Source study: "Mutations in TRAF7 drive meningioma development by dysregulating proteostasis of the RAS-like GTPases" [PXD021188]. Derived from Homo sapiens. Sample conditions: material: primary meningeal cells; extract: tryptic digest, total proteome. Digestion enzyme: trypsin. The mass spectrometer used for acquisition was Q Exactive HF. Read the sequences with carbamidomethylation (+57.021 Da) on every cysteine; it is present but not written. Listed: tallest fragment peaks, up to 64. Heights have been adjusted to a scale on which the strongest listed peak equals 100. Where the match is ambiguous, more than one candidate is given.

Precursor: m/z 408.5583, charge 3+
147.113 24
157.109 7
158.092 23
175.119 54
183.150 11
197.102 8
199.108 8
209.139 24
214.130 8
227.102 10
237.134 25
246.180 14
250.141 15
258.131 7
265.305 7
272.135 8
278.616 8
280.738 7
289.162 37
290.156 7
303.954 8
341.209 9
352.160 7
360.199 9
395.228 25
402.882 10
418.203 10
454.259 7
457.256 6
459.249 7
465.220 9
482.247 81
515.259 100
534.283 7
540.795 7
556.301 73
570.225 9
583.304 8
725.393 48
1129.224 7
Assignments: 175.119 -> y1; 289.162 -> y3; 418.203 -> y4; 515.259 -> y5; 258.131 -> y5(2+); 725.393 -> y7; 534.283 -> y10(2+); 250.141 -> b4(2+); 157.109 -> y1-18; 158.092 -> y1-17; 214.130 -> y2-18; 272.135 -> y3-17; 482.247 -> b4-17; 290.156 -> b5-17(2+); 459.249 -> b8-18(2+); 402.882 -> prec-17(3+); 199.108 -> int(PE-28); 227.102 -> int(PE)
Best candidate: REGRPLPEGGR
Certainty: 0.99
Modified residues: none | Molecular formula: C50H86N20O16 | Precursor error: +0.0 ppm | Bonds covered: 6 of 10 | Source protein: Transcription factor SOX-9 (SOX9, P48436) | Residues: 254-264 | Species: Homo sapiens